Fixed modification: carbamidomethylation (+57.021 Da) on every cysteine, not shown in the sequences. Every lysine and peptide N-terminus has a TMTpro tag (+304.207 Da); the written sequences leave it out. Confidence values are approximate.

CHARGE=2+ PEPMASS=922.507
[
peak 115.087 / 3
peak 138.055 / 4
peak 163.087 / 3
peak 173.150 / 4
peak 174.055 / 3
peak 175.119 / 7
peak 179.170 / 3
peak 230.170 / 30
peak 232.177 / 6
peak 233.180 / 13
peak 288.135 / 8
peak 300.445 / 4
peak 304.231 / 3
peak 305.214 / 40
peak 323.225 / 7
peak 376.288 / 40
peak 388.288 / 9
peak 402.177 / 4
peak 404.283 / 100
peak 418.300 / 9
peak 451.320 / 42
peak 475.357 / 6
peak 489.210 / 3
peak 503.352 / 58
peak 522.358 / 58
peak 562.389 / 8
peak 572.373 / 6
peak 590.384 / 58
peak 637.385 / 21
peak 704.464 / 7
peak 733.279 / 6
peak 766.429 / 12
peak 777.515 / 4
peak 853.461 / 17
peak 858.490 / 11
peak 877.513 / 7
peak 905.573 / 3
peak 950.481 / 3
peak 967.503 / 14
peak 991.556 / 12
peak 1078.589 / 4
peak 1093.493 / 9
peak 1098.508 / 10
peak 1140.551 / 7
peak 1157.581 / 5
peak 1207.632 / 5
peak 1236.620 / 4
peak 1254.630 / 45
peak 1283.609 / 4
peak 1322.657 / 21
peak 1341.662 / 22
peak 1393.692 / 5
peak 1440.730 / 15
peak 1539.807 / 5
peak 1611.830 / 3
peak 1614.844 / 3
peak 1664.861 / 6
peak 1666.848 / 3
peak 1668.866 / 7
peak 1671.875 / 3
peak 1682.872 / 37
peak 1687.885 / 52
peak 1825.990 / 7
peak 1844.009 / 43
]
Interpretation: VVSPW[Trp->Kynurenin]NSEDAK, probability 90%
Modified residues: oxidation to kynurenine on W5 | Backbone bonds with an ion: 10 of 10 | Organism: Homo sapiens | Observed mass: 1842.999 Da | Order taken from the database: none
Fragment ions:
| m/z | ion |
|---|---|
| 288.135 | PW[Trp->Kynurenin] internal |
| 305.214 | cleaved tag |
| 376.288 | a1 |
| 402.177 | PW[Trp->Kynurenin]N internal |
| 404.283 | b1 |
| 451.320 | y1 |
| 475.357 | a2 |
| 489.210 | SPW[Trp->Kynurenin]N internal |
| 503.352 | b2 |
| 522.358 | y2 |
| 562.389 | a3 |
| 572.373 | b3-H2O |
| 590.384 | b3 |
| 637.385 | y3 |
| 733.279 | PW[Trp->Kynurenin]NSED internal |
| 766.429 | y4 |
| 853.461 | y5 |
| 877.513 | b5 |
| 950.481 | y6-NH3 |
| 967.503 | y6 |
| 991.556 | b6 |
| 1078.589 | b7 |
| 1140.551 | y7-NH3 |
| 1157.581 | y7 |
| 1207.632 | b8 |
| 1236.620 | y8-H2O |
| 1254.630 | y8 |
| 1322.657 | b9 |
| 1341.662 | y9 |
| 1393.692 | b10 |
| 1440.730 | y10 |
| 1844.009 | prec |

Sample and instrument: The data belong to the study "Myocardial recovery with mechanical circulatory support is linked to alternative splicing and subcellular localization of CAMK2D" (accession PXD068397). Derived from Homo sapiens. Digested with trypsin. For these measurements the instrument was Q Exactive HF-X. Processing: isotope clusters collapsed and converted to charge 1; other peaks left as measured.